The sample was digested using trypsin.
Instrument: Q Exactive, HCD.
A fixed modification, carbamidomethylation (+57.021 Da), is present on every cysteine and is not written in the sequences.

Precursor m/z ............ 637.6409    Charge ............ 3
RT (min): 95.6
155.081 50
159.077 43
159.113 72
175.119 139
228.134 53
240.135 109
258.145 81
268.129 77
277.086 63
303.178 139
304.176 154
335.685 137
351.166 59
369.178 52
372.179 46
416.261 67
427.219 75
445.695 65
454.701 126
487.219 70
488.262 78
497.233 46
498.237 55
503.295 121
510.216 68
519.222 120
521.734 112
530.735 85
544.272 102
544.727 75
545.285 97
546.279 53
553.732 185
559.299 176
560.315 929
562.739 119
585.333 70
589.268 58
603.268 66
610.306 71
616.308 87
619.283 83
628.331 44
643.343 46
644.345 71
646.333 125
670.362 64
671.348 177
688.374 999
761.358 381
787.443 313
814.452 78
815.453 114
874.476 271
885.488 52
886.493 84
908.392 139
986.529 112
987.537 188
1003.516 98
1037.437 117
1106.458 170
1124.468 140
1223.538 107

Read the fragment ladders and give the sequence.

A neutral mass of 1909.901 Da follows from the precursor at m/z 637.6409 with charge 3+.

y fragments, read from the C-terminus, starting with one water and one proton (19.018):
y1 175.119: +156.101 = R
y2 303.178: +128.059 = Q
y3 416.261: +113.083 = L/I
y4 503.295: +87.034 = S
y5 560.315: +57.020 = G
y6 688.374: +128.059 = Q
y7 787.443: +99.069 = V
y8 874.476: +87.033 = S
y9 1003.516: +129.040 = E
Step from the final y ion to the whole peptide (MH+): 907.39 = a stretch of undetermined residues

Reading from the N-terminal end, the b series starts at a proton (1.007):
b2 304.176: +303.169 = perhaps F + R (order unknown)
b4 488.262: +184.086 = perhaps P + S (order unknown)
b5 559.299: +71.037 = A
b6 646.333: +87.034 = S
b7 761.358: +115.025 = D
b8 908.392: +147.034 = M(+15.99)
b9 1037.437: +129.045 = E
b10 1124.468: +87.031 = S
b11 1223.538: +99.070 = V

Putting the steps together: <303.169><184.086>ASDM[Oxidation]ESVQGSLQR. This is not a full sequence. Any L could be I.

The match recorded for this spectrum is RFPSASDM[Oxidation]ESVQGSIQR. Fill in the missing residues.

303.169 = RF (calculated 303.170)
184.086 = PS (calculated 184.085)
Calculated mass 1909.895 Da; observed 1909.901 Da.

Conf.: 99%
Fragment assignments:
internal SA: 159.077
y1: 175.119
internal VQ: 228.134
internal GSI-H2O: 240.135
internal GSI: 258.145
internal M[Oxidation]E: 277.086
y2: 303.178
b2: 304.176
y6-H2O²⁺: 335.685
b7-H2O²⁺: 372.179
y3: 416.261
b8-H2O²⁺: 445.695
b8²⁺: 454.701
b4: 488.262
y4: 503.295
b9-H2O²⁺: 510.216
b9²⁺: 519.222
b10-H2O²⁺: 553.732
b5: 559.299
y5: 560.315
b10²⁺: 562.739
b11-H2O²⁺: 603.268
prec-CH4SO³⁺: 616.308
b6: 646.333
y6-H2O: 670.362
y6-NH3: 671.348
y6: 688.374
b7: 761.358
y7: 787.443
y8: 874.476
b8: 908.392
y9: 1003.516
b9: 1037.437
b10-H2O: 1106.458
b10: 1124.468
b11: 1223.538